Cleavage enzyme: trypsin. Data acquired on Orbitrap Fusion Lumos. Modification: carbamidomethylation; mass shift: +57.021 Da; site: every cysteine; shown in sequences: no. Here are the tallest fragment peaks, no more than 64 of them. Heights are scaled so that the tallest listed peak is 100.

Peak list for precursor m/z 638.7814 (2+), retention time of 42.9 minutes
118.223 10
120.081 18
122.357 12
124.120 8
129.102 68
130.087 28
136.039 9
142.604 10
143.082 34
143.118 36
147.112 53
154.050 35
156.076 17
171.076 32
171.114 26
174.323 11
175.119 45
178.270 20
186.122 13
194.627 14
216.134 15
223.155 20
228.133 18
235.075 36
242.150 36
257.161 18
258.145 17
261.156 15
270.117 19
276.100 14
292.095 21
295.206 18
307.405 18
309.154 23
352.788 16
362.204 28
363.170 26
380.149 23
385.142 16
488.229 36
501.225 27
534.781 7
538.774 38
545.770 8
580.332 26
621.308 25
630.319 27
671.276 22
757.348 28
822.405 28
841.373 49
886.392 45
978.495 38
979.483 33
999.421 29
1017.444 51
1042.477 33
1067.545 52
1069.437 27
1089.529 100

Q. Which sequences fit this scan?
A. SM[+15.9949]GVETM[+15.9949]FSQK
Estimated confidence: 0.99

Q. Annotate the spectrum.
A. y1 (147.11), y3 (362.20), y6 (757.35), y7 (886.39), y9 (1042.48), b2 (235.08), b3 (292.10), y1-18 (129.10), y1-17 (130.09), y2-18 (257.16), y2-17 (258.15), b2-64 (171.08), imm F (120.08)

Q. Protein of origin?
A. Serpin domain-containing protein (g.33795, A0A1B6FEJ6, Cuerna arida), residues 332 to 342; it is shared, with other genes numbering 5.

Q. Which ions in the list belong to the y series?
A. y1, y3, y6, y7 and y9.

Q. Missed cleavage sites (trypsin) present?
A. The peptide contains none.

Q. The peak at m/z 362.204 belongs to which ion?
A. mz=362.204; ion=y3; description=the last 3 residues (SQK), charge 1+